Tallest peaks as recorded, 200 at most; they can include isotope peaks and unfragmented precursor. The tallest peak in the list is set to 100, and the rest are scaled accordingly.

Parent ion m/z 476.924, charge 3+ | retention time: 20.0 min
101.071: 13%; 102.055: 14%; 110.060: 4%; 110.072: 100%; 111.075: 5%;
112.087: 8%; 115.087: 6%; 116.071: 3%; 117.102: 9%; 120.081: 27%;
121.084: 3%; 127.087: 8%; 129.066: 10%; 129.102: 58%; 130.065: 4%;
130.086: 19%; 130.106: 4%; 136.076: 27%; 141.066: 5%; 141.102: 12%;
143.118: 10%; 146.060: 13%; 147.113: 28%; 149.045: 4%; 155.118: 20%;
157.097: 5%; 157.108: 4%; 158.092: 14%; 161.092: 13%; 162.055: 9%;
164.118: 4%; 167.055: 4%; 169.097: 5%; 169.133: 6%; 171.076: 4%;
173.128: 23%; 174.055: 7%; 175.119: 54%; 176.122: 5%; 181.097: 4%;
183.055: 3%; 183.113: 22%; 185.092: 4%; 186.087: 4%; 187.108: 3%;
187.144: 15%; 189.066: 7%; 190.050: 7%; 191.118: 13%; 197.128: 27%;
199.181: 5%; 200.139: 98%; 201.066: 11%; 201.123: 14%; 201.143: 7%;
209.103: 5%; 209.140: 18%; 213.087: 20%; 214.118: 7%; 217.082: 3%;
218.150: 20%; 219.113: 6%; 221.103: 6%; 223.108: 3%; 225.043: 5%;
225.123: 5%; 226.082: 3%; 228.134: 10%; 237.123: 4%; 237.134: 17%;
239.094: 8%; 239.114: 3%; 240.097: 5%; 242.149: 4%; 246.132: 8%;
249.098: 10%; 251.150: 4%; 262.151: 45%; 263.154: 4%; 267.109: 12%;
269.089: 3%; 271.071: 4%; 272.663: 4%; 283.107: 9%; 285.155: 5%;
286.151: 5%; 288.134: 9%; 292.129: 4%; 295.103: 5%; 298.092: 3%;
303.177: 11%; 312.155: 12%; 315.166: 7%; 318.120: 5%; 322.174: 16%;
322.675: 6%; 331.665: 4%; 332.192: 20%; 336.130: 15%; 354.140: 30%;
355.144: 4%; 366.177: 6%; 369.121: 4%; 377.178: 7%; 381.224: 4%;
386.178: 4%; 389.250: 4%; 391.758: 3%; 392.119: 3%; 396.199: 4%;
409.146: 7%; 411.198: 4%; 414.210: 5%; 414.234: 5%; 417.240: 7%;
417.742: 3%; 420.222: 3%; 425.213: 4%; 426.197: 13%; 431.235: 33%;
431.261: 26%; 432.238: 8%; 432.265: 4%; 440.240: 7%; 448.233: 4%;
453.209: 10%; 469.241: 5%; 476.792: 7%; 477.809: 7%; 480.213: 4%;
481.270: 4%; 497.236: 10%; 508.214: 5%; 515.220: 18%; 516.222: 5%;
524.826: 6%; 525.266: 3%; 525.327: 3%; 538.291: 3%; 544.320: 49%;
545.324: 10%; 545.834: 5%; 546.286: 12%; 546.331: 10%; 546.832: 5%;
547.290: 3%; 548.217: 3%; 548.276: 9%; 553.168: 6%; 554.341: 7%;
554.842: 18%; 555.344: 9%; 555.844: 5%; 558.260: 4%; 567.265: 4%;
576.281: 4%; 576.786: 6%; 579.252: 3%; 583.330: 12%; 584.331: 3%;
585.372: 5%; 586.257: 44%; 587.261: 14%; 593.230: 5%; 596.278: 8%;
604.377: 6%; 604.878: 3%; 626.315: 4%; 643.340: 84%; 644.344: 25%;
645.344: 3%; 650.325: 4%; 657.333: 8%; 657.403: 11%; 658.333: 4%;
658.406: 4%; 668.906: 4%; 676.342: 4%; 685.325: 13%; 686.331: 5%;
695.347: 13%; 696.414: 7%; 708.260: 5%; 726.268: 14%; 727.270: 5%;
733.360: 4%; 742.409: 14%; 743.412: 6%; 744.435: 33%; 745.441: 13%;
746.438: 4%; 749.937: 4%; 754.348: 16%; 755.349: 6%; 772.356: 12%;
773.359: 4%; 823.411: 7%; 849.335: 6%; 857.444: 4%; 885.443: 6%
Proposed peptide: NRDEAVSLLQQR (confidence 99%)
Mods: none; Theoretical neutral mass: 1427.7481 Da; Matched intensity: 22%; Bonds covered: 9 of 11; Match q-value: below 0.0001; From protein: Protein-glutamate methylesterase/protein-glutamine glutaminase (cheB, B6EJB6); Position in protein: 114-125; Species: Aliivibrio salmonicida; Measured neutral mass: 1427.750 Da
Interpreted peaks: 101.071 Imm-Q, 102.055 Imm-E, 112.087 Imm-R-NH3, 157.108 y1-H2O, 158.092 y1-NH3, 175.119 y1, 176.122 y1 13C, 272.663 y4++, 286.151 y2-NH3, 303.177 y2, 386.178 b3, 414.210 y3-NH3, 431.235 y3, 432.238 y3 13C, 515.220 b4, 516.222 b4 13C, 544.320 y4, 545.324 y4 13C, 558.260 a5, 586.257 b5, 587.261 b5 13C, 657.333 a6, 657.403 y5, 658.333 a6 13C, 658.406 y5 13C, 685.325 b6, 686.331 b6 13C, 744.435 y6, 745.441 y6 13C, 746.438 y6 13C2, 754.348 b7-H2O, 755.349 b7-H2O 13C, 772.356 b7, 773.359 b7 13C, 857.444 a8, 885.443 b8

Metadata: The sample comes from Aliivibrio salmonicida LFI1238. Experimental condition: strain: LFI1238; medium: minimal medium with 1% beta-chitin as sole carbon source; time: mid-exponential phase. Proteolytic enzyme: trypsin. The peptide ions were fragmented by HCD; the mass spectrometer was Q Exactive.